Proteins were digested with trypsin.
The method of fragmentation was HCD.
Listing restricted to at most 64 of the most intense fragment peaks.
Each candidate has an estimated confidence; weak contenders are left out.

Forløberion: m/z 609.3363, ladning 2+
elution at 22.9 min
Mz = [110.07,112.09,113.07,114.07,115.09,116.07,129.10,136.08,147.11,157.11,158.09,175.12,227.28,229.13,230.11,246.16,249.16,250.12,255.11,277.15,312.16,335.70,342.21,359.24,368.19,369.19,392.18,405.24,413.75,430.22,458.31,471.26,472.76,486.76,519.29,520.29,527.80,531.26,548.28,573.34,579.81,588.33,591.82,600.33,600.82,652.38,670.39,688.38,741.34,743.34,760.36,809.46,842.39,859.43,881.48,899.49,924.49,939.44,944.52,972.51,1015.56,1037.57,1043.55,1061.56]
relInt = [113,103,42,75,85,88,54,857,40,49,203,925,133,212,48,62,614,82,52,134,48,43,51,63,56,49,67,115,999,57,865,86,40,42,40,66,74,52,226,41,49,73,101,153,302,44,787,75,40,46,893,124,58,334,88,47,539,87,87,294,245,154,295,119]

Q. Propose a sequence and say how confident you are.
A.
1) YLDRPDVLAR 99%

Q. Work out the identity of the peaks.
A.
imm(R-NH3): 112.09
imm(Y): 136.08
y1-H2O: 157.11
y1-NH3: 158.09
y1: 175.12
y2-NH3: 229.13
y2: 246.16
a2: 249.16
b2: 277.15
int PDV: 312.16
y6(2+): 335.70
y3-NH3: 342.21
y3: 359.24
int DRP: 369.19
b3: 392.18
y7-NH3(2+): 405.24
y7(2+): 413.75
b7(2+): 430.22
y4: 458.31
y8(2+): 471.26
b8(2+): 486.76
y9-NH3(2+): 519.29
a4: 520.29
y9(2+): 527.80
b4-NH3: 531.26
b4: 548.28
y5: 573.34
parent-H2O(2+): 600.33
parent-NH3(2+): 600.82
y6-H2O: 652.38
y6: 670.39
b6-NH3: 743.34
b6: 760.36
y7-NH3: 809.46
b7: 859.43
y8-NH3: 924.49
a8: 944.52
b8: 972.51
a9: 1015.56
y9-NH3: 1037.57
b9: 1043.55